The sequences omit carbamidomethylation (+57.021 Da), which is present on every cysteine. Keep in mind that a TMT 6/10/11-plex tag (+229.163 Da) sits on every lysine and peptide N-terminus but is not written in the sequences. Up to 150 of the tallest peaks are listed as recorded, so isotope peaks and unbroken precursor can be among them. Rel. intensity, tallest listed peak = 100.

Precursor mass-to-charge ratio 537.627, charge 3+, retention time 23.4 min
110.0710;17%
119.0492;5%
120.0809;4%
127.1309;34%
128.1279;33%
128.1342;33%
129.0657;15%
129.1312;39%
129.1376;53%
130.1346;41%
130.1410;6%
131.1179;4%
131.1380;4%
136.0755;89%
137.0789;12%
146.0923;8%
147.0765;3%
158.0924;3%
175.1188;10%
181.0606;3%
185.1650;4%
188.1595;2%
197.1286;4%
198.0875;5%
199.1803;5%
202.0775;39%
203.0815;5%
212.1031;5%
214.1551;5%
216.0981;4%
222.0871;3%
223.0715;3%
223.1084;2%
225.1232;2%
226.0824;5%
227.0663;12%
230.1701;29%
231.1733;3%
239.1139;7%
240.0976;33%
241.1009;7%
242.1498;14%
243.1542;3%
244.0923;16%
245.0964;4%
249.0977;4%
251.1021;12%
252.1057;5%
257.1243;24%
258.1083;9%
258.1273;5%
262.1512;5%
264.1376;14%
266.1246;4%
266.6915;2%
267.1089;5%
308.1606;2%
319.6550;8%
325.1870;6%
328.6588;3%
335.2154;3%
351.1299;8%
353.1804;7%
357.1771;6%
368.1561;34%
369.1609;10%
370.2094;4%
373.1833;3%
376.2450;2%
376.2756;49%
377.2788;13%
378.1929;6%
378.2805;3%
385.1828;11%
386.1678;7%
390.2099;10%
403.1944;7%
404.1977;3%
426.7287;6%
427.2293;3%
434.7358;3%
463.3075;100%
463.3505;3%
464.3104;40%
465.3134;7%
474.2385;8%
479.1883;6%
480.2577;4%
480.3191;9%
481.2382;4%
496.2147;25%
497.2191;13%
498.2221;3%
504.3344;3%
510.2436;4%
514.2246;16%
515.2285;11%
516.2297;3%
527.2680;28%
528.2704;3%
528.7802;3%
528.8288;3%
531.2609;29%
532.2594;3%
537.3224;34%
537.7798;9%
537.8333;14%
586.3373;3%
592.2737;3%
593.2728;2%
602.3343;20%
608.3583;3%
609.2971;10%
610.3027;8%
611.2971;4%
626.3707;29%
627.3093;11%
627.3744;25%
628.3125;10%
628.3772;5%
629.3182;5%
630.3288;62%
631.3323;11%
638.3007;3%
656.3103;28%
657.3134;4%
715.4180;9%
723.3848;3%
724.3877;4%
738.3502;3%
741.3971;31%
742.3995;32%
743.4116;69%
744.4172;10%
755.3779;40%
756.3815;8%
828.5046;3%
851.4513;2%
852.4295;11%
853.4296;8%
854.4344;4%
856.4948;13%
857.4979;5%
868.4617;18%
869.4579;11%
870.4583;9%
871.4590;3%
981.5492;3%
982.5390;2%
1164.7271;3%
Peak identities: [(175.1188, "y1"), (262.1512, "y2"), (390.2099, "y3"), (527.2680, "y4"), (264.1376, "y4²⁺"), (656.3103, "y5"), (328.6588, "y5²⁺"), (755.3779, "y6"), (378.1929, "y6²⁺"), (868.4617, "y7"), (434.7358, "y7²⁺"), (981.5492, "y8"), (474.2385, "b2"), (531.2609, "b3"), (630.3288, "b4"), (743.4116, "b5"), (856.4948, "b6"), (158.0924, "y1-NH3"), (373.1833, "y3-NH3"), (510.2436, "y4-NH3"), (638.3007, "y5-H2O"), (319.6550, "y5-H2O²⁺"), (738.3502, "y6-NH3"), (602.3343, "b9-H2O²⁺"), (715.4180, "a5"), (828.5046, "a6"), (110.0710, "Imm-H"), (230.1701, "cleaved tag"), (127.1309, "reporter"), (128.1279, "reporter"), (128.1342, "reporter"), (129.1312, "reporter"), (129.1376, "reporter"), (130.1346, "reporter"), (130.1410, "reporter"), (131.1380, "reporter"), (231.1733, "cleaved tag isotope"), (528.2704, "y4 isotope"), (532.2594, "b3 isotope"), (631.3323, "b4 isotope"), (657.3134, "y5 isotope"), (744.4172, "b5 isotope"), (756.3815, "y6 isotope"), (857.4979, "b6 isotope"), (869.4579, "y7 isotope"), (870.4583, "y7 2nd isotope"), (871.4590, "y7 3rd isotope")]
Best candidate: EN[Deamidated]GVLIVEHQSR
Probability: 98%
Modifications: deamidation on N2 | Backbone bonds with an ion: 10 of 11 | Observed mass: 1609.859 Da

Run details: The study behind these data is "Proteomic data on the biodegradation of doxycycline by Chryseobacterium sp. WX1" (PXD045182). The sample under study is from Chryseobacterium sp. P567. Recorded for this sample: strain: WX1; material: cells; time: 24 h; medium: doxycycline degradation medium. Protease used: trypsin. Precursors were fragmented using HCD; instrument: Orbitrap Exploris 480.